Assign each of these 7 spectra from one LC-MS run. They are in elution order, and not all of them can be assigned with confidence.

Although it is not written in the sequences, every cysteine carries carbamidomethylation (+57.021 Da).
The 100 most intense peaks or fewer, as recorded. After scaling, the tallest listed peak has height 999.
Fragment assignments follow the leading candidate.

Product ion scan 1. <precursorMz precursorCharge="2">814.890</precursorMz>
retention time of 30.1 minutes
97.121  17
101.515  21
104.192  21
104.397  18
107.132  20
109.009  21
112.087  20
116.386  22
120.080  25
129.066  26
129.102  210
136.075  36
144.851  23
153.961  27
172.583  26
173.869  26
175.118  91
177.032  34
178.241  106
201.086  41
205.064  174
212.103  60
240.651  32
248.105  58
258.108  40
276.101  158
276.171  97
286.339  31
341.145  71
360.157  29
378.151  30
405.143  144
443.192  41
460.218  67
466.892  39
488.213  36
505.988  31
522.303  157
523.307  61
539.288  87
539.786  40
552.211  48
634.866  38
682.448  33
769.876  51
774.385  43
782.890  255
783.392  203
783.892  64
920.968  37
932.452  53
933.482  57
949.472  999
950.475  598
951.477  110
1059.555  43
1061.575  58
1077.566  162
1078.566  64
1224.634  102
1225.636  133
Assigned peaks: no ion series assigned
Interpretation: unassigned

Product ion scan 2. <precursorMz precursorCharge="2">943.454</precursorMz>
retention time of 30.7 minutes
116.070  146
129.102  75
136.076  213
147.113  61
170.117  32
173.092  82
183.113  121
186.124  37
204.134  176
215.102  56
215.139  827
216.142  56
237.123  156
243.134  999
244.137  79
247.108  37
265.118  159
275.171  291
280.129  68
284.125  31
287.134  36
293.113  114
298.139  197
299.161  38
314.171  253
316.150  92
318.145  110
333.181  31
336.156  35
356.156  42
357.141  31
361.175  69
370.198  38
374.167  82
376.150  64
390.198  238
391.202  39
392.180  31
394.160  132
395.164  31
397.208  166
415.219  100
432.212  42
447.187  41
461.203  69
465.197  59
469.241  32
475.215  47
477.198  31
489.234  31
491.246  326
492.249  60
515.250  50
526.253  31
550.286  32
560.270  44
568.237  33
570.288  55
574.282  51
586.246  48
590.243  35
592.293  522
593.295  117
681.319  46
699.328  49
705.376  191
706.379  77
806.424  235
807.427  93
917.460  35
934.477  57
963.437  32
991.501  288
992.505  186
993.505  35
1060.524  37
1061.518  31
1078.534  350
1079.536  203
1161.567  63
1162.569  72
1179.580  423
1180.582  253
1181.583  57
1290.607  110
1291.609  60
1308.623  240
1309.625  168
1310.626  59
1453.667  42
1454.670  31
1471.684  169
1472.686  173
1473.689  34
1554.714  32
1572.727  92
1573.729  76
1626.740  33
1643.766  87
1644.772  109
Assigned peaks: 129.102 -> y1-H2O; 136.076 -> imm Y; 147.113 -> y1; 173.092 -> AT internal; 186.124 -> y2-H2O; 204.134 -> y2; 215.102 -> E(+14.02)A internal; 215.139 -> a2; 216.142 -> a2 iso1; 237.123 -> TY-CO internal; 243.134 -> b2; 244.137 -> b2 iso1; 247.108 -> TY-H2O internal; 265.118 -> TY internal; 275.171 -> y3; 287.134 -> GQT internal; 293.113 -> YE internal; 298.139 -> E(+14.02)AT-H2O internal; 314.171 -> b3; 316.150 -> E(+14.02)AT internal; 318.145 -> ATY-H2O internal; 336.156 -> ATY internal; 374.167 -> TSGQ internal; 376.150 -> TYE-H2O internal; 390.198 -> y4; 391.202 -> y4 iso1; 394.160 -> TYE internal; 395.164 -> TYE internal iso1; 397.208 -> b4-H2O; 415.219 -> b4; 465.197 -> ATYE internal; 491.246 -> y5; 492.249 -> y5 iso1; 560.270 -> b5-H2O; 574.282 -> y6-H2O; 592.293 -> y6; 593.295 -> y6 iso1; 705.376 -> y7; 706.379 -> y7 iso1; 806.424 -> y8; 807.427 -> y8 iso1; 917.460 -> y9-NH3; 934.477 -> y9; 991.501 -> y10; 992.505 -> y10 iso1; 993.505 -> y10 iso2; 1060.524 -> y11-H2O; 1078.534 -> y11; 1079.536 -> y11 iso1; 1161.567 -> y12-H2O; 1162.569 -> y12-H2O iso1; 1179.580 -> y12; 1180.582 -> y12 iso1; 1181.583 -> y12 iso2; 1290.607 -> y13-H2O; 1291.609 -> y13-H2O iso1; 1308.623 -> y13; 1309.625 -> y13 iso1; 1310.626 -> y13 iso2; 1453.667 -> y14-H2O; 1454.670 -> y14-H2O iso1; 1471.684 -> y14; 1472.686 -> y14 iso1; 1473.689 -> y14 iso2; 1554.714 -> y15-H2O; 1572.727 -> y15; 1573.729 -> y15 iso1; 1626.740 -> y16-NH3; 1643.766 -> y16; 1644.772 -> y16 iso1
Interpretation: VE(+14.02)ATYETSGQTLTTDAGK
ID confidence: 0.90
Next best: none in contention
Stretches of unproven order: V1-E2

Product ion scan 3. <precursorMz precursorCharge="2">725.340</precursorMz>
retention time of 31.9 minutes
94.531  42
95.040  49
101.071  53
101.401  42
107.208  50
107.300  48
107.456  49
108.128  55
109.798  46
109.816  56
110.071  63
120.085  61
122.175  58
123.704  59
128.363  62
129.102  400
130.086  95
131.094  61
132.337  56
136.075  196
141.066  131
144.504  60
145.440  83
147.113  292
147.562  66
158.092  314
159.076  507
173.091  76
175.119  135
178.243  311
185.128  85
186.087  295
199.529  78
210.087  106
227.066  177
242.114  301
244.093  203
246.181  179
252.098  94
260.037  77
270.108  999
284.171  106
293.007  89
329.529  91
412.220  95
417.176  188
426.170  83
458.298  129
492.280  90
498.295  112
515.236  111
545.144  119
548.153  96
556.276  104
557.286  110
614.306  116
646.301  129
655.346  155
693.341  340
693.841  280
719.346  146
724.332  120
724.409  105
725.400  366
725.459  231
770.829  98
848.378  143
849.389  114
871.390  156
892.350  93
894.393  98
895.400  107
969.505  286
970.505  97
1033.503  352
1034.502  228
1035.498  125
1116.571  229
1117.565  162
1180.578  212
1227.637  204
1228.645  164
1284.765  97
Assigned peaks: 101.071 -> imm Q; 129.102 -> y1-H2O; 130.086 -> y1-NH3; 136.075 -> imm Y; 147.113 -> y1; 242.114 -> a2; 246.181 -> y2; 252.098 -> b2-H2O; 270.108 -> b2; 417.176 -> b3; 492.280 -> y4-CH4SO; 556.276 -> y4; 646.301 -> y10-NH3++; 655.346 -> y5-CH4SO; 693.341 -> parent-CH4SO++; 693.841 -> parent-CH4SO++ iso1; 719.346 -> y5; 848.378 -> y6; 849.389 -> y6 iso1; 894.393 -> b7; 895.400 -> b7 iso1; 969.505 -> y8-CH4SO; 970.505 -> y8-CH4SO iso1; 1033.503 -> y8; 1034.502 -> y8 iso1; 1035.498 -> y8 iso2; 1116.571 -> y9-CH4SO; 1117.565 -> y9-CH4SO iso1; 1180.578 -> y9
Interpretation: (+26.02)-DQFGKEYYM(+15.99)VK
ID confidence: 0.90
Next best: none in contention
Stretches of unproven order: D1-Q2, G4-K5, Y8-M9

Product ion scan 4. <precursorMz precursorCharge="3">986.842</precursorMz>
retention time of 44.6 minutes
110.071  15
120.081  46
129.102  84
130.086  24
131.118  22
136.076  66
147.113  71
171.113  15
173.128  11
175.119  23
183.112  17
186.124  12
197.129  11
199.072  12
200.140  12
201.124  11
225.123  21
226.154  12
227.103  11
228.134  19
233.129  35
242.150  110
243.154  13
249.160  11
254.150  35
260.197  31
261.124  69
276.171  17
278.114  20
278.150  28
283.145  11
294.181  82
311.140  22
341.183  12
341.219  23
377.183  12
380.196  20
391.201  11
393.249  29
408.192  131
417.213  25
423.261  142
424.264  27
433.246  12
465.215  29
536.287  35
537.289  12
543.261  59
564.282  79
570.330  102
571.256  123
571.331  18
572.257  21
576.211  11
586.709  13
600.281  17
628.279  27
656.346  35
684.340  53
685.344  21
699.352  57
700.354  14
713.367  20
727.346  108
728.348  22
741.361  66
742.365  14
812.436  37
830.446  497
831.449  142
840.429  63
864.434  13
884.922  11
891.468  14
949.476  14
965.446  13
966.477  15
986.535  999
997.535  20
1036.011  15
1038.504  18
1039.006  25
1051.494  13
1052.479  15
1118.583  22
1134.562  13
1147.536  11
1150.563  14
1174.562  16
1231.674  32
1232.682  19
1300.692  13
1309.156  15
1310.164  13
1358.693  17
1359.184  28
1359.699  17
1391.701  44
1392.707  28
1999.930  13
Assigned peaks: 120.081 -> imm F; 129.102 -> y1-H2O; 130.086 -> y1-NH3; 136.076 -> imm Y; 147.113 -> y1; 197.129 -> y3++; 225.123 -> b2-NH3; 242.150 -> b2; 243.154 -> b2 iso1; 276.171 -> y2-H2O; 294.181 -> y2; 341.219 -> b3; 393.249 -> y3; 433.246 -> y7-NH3++; 997.535 -> y8; 1038.504 -> b17++; 1039.006 -> b17++ iso1; 1118.583 -> b9; 1231.674 -> b10; 1232.682 -> b10 iso1; 1309.156 -> y21++; 1358.693 -> y22++; 1359.184 -> y22++ iso1; 1391.701 -> b11; 1392.707 -> b11 iso1
Interpretation: IQVYITRDELCPTENKDIYNVVFK selected as M+1
ID confidence: 0.90
Next best: none in contention
Protein's organism: Prevotella intermedia | Stretches of unproven order: I1-Q2, Y4-E9, P12-K16, I18-V21

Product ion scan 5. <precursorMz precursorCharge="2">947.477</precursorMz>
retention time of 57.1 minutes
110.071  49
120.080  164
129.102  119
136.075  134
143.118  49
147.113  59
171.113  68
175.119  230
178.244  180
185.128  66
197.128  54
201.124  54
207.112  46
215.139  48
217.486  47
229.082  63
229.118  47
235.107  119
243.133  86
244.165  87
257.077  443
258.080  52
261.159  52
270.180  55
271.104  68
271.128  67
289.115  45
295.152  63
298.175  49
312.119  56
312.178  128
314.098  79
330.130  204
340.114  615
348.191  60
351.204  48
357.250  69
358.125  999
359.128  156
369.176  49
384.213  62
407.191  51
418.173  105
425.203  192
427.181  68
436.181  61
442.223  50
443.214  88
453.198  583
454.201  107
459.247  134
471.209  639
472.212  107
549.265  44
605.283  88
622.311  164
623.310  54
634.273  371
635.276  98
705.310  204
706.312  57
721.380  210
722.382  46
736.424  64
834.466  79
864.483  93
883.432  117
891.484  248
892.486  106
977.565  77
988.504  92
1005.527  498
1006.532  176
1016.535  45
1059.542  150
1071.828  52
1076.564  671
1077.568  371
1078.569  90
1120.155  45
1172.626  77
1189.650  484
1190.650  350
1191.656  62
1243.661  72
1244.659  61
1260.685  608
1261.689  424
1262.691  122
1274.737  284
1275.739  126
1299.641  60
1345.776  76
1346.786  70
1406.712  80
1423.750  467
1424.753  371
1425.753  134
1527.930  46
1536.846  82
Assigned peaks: 110.071 -> imm H; 120.080 -> imm F; 136.075 -> imm Y; 143.118 -> GI-CO internal; 171.113 -> GI internal; 175.119 -> y1; 185.128 -> AL internal; 197.128 -> TL-H2O internal; 207.112 -> YA-CO internal; 215.139 -> TL internal; 229.082 -> a2; 235.107 -> YA internal; 257.077 -> b2; 258.080 -> b2 iso1; 270.180 -> GIV internal; 295.152 -> y2-NH3; 312.178 -> y2; 330.130 -> a3; 340.114 -> b3-H2O; 348.191 -> LYA internal; 358.125 -> b3; 359.128 -> b3 iso1; 442.223 -> y3-NH3; 443.214 -> a4; 453.198 -> b4-H2O; 454.201 -> b4-H2O iso1; 459.247 -> y3; 471.209 -> b4; 472.212 -> b4 iso1; 605.283 -> y4-NH3; 622.311 -> y4; 623.310 -> y4 iso1; 634.273 -> b5; 635.276 -> b5 iso1; 705.310 -> b6; 706.312 -> b6 iso1; 721.380 -> y5; 722.382 -> y5 iso1; 834.466 -> y6; 891.484 -> y7; 892.486 -> y7 iso1; 988.504 -> y8-NH3; 1005.527 -> y8; 1006.532 -> y8 iso1; 1059.542 -> y9-NH3; 1076.564 -> y9; 1077.568 -> y9 iso1; 1078.569 -> y9 iso2; 1172.626 -> y10-NH3; 1189.650 -> y10; 1190.650 -> y10 iso1; 1191.656 -> y10 iso2; 1243.661 -> y11-NH3; 1244.659 -> y11-NH3 iso1; 1260.685 -> y11; 1261.689 -> y11 iso1; 1262.691 -> y11 iso2; 1406.712 -> y12-NH3; 1423.750 -> y12; 1424.753 -> y12 iso1; 1425.753 -> y12 iso2; 1536.846 -> y13
Interpretation: (+26.02)-DDTLYALANGIVYFHR
ID confidence: 0.90
Next best: none in contention
Protein's organism: Prevotella intermedia | Stretches of unproven order: D1-D2

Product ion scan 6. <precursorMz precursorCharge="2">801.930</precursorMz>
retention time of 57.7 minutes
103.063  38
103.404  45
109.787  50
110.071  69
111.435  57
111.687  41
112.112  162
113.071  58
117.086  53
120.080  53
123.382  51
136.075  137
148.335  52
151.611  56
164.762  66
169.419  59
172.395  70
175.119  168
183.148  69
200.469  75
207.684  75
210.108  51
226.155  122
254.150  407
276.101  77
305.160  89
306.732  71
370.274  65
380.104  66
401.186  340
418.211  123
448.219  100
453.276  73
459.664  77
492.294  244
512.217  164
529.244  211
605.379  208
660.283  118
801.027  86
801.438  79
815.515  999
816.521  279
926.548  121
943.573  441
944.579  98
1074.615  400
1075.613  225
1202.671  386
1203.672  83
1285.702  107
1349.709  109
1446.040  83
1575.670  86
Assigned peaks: 112.112 -> a1; 120.080 -> imm F; 175.119 -> y1; 226.155 -> a2; 254.150 -> b2; 276.101 -> M(+15.99)Q internal; 305.160 -> y2-NH3; 401.186 -> b3; 492.294 -> y4; 512.217 -> b4-NH3; 529.244 -> b4; 605.379 -> y5; 660.283 -> b5; 815.515 -> y7; 816.521 -> y7 iso1; 926.548 -> y8-NH3; 943.573 -> y8; 944.579 -> y8 iso1; 1074.615 -> y9; 1075.613 -> y9 iso1; 1202.671 -> y10; 1203.672 -> y10 iso1; 1285.702 -> y11-CH4SO; 1349.709 -> y11
Interpretation: (+26.02)-INM(+15.99)QMQPILGLFR
ID confidence: 0.85
Next best: none in contention
Stretches of unproven order: I1-N2, P7-I8, G10-F12

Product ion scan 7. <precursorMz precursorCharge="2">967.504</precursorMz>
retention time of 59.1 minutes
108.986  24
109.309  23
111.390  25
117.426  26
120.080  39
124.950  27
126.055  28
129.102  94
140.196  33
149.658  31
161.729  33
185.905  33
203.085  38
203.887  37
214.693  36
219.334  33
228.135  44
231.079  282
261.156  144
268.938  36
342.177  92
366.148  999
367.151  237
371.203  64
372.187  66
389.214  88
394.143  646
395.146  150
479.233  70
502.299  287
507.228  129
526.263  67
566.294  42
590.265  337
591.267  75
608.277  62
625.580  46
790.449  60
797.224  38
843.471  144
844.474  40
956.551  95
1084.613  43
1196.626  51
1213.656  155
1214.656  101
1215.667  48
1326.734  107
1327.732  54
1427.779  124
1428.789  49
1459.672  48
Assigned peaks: 129.102 -> y1-H2O; 203.085 -> a2; 228.135 -> IN internal; 231.079 -> b2; 261.156 -> y2; 342.177 -> INN internal; 366.148 -> a3; 367.151 -> a3 iso1; 371.203 -> y3-H2O; 372.187 -> y3-NH3; 389.214 -> y3; 394.143 -> b3; 395.146 -> b3 iso1; 479.233 -> a4; 502.299 -> y4; 507.228 -> b4; 590.265 -> b5-H2O; 591.267 -> b5-H2O iso1; 608.277 -> b5; 843.471 -> y7; 844.474 -> y7 iso1; 956.551 -> y8; 1084.613 -> y9; 1196.626 -> y10-NH3; 1213.656 -> y10; 1214.656 -> y10 iso1; 1215.667 -> y10 iso2; 1326.734 -> y11; 1327.732 -> y11 iso1; 1427.779 -> y12; 1428.789 -> y12 iso1
Interpretation: (+26.02)-M(+15.99)GYLTIEQINNILQNK
ID confidence: 0.85
Next best: none in contention
Stretches of unproven order: M1-G2, N10-I12, N15-K16

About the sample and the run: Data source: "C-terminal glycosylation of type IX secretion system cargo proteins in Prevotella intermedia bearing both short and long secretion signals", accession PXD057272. The sample originates from Prevotella intermedia ATCC 25611 = DSM 20706. Conditions of this sample: strain: ATCC 25611; medium: brain-heart infusion and tryptic soy broth with hemin, vitamin K and cysteine; time: 24 h growth. Enzymatic digestion was performed using trypsin. Acquisition was done on Orbitrap Fusion Lumos.